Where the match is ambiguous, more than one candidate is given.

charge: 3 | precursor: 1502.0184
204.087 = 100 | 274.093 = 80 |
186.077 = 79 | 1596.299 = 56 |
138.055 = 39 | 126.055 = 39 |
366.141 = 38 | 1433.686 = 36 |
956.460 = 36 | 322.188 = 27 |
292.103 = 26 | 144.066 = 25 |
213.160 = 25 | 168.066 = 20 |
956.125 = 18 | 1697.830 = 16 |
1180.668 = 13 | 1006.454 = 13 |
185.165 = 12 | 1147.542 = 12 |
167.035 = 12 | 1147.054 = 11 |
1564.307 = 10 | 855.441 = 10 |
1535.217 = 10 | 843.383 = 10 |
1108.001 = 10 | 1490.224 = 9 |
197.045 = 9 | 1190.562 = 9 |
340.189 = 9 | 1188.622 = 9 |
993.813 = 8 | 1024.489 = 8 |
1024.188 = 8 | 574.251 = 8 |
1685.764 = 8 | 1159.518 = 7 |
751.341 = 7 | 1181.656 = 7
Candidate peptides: unassigned

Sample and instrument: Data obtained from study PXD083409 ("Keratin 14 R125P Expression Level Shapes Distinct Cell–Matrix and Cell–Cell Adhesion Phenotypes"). The sample was obtained from Homo sapiens. Conditions of this sample: material: integrin adhesion complexes from keratinocytes; time: 72 h culture; extract: DTBP-crosslinked integrin adhesion complex isolation, in-gel trypsin digestion. Peptides were generated by digestion with trypsin. Spectrometer: Q Exactive HF.